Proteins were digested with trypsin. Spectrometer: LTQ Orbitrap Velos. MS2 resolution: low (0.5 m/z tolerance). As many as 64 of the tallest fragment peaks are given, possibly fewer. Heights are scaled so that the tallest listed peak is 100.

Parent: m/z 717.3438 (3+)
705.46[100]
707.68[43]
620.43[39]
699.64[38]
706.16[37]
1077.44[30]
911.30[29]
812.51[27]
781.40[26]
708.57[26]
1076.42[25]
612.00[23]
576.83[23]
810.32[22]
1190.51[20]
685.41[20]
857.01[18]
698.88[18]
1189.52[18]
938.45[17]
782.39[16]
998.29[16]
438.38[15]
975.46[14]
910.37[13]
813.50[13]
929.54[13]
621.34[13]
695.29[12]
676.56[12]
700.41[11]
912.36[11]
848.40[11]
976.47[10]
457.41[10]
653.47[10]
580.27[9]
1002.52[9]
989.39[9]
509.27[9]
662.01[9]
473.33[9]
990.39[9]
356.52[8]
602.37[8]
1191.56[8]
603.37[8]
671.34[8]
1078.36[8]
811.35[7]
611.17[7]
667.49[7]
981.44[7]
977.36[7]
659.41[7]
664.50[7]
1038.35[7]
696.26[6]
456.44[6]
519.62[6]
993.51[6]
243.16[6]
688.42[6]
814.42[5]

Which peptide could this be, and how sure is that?
GIFNHLVEQNSTDDAAYQK (almost certain, 99%)

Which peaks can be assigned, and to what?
{"509.27": "y4", "580.27": "y5", "695.29": "y6", "810.32": "y7", "911.30": "y8", "456.44": "y8^2", "998.29": "y9", "685.41": "y12^2", "781.40": "b7", "910.37": "b8", "519.62": "b9^2", "576.83": "b10^2", "620.43": "b11^2", "857.01": "b16^2", "938.45": "b17^2", "1002.52": "b18^2", "662.01": "b12-18^2", "812.51": "b15-18^2", "929.54": "b17-18^2", "993.51": "b18-18^2", "696.26": "y6 M+1", "782.39": "b7 M+1", "811.35": "y7 M+1", "912.36": "y8 M+1"}

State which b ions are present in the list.
b7, b8, b9, b10, b11, b16, b17 and b18.

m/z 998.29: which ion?
That's y9 at m/z 998.29, in other words the last 9 residues (STDDAAYQK), charge 1+.